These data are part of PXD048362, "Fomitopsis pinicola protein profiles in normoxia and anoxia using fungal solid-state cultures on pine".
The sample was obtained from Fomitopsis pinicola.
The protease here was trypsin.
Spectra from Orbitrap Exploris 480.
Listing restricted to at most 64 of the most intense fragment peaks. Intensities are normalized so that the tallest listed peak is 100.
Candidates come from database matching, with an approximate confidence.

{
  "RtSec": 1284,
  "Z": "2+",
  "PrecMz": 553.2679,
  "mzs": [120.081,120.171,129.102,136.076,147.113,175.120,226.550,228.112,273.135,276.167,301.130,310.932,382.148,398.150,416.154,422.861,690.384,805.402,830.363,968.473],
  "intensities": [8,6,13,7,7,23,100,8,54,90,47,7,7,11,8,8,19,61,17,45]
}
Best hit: HYDSLVDTR
Posterior probability: 0.99
Modifications: none
Elemental formula: C47H72N14O17
Precursor error: +1.1 ppm
Intensity explained: 70%
Cleavages seen: 5 of 8
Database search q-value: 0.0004
Protein: Uncharacterized protein (FOMPIDRAFT_1132135, S8DQM1)
Residues: 130-138
Peak labels:
276.167	y2
805.402	y7
273.135	a2
301.130	b2
968.473	y8
175.120	y1
690.384	y6
830.363	b7
398.150	b3-H2O
416.154	b3
136.076	immonium Y